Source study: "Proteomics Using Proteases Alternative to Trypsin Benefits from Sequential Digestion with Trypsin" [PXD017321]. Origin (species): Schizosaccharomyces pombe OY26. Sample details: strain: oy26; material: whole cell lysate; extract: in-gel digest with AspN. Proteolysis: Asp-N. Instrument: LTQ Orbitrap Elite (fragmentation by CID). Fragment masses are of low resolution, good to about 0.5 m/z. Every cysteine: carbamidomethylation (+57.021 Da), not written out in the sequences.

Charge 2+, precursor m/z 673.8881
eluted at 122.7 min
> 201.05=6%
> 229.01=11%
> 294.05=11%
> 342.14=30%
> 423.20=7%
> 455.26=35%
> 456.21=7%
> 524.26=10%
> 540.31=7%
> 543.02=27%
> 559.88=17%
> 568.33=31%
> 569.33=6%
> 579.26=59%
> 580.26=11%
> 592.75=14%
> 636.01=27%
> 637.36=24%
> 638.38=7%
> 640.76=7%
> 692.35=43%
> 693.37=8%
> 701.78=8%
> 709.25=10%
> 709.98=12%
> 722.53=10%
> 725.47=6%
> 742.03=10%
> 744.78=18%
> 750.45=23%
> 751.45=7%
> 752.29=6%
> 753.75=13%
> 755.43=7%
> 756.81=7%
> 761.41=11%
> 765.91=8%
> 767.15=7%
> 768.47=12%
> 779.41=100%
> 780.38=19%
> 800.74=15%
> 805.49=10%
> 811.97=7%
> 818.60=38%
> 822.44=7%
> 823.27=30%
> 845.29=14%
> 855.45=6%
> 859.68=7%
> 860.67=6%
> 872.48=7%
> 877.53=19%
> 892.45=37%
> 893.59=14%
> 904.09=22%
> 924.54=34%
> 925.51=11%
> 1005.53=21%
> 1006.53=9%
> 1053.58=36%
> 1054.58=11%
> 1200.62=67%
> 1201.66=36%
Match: DIILLSLREFQ (0.99)
Mods: none | Molecular formula: C62H103N15O18 | Calculated mass: 1345.7606 Da | Error: +0.8 ppm | Share of listed intensity explained: 65% | Species: Schizosaccharomyces pombe | Observed mass: 1345.762 Da
Assignments:
a2	201.05
b2	229.01
y2	294.05
b3	342.14
y3	423.20
b4	455.26
b4 iso1	456.21
a5	540.31
y9^2	559.88
b5	568.33
b5 iso1	569.33
y4	579.26
y4 iso1	580.26
b6-H2O	637.36
y5	692.35
y5 iso1	693.37
b7-H2O	750.45
y6-H2O	761.41
b7	768.47
y6	779.41
y6 iso1	780.38
y7	892.45
y7 iso1	893.59
b8	924.54
b8 iso1	925.51
y8	1005.53
y8 iso1	1006.53
b9	1053.58
b9 iso1	1054.58
b10	1200.62
b10 iso1	1201.66